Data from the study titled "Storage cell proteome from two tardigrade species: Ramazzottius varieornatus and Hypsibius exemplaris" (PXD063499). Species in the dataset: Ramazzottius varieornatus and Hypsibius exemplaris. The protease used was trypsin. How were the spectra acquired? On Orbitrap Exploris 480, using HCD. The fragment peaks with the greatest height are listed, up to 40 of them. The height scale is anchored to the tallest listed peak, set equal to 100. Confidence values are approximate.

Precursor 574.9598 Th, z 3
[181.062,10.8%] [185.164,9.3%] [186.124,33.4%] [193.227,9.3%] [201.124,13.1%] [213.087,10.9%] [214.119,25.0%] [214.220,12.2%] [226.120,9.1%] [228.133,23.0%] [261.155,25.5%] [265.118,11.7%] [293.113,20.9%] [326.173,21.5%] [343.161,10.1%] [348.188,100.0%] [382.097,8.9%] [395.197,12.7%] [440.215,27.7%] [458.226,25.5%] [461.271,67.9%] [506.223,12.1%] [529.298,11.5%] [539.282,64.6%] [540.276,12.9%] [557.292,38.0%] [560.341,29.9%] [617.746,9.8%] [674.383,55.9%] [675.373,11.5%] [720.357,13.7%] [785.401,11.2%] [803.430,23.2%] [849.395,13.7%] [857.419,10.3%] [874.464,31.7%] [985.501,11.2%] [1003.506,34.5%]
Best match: ETINVYEAENVISNK
Chance of being right: 0.90
Close rivals: -
Modified residues: none; Theoretical neutral mass: 1721.8472 Da; Backbone bonds with an ion: 10 of 14; Protein match: Eukaryotic translation initiation factor 3 subunit B (RvY_01481-1, A0A1D1UMJ4); Residues: 329-343; Measured neutral mass: 1721.858 Da
Fragment matches: 186.124 [int. NV-CO]; 201.124 [int. IS]; 213.087 [b2-H2O]; 214.119 [int. NV]; 228.133 [int. IN]; 261.155 [y2]; 265.118 [int. YE-CO]; 293.113 [int. YE]; 326.173 [b3-H2O]; 343.161 [int. ENV]; 348.188 [y3]; 440.215 [b4-H2O]; 458.226 [b4]; 461.271 [y4]; 506.223 [int. NVYE]; 529.298 [a5]; 539.282 [b5-H2O]; 557.292 [b5]; 560.341 [y5]; 674.383 [y6]; 720.357 [b6]; 803.430 [y7]; 849.395 [b7]; 874.464 [y8]; 985.501 [y9-H2O]; 1003.506 [y9]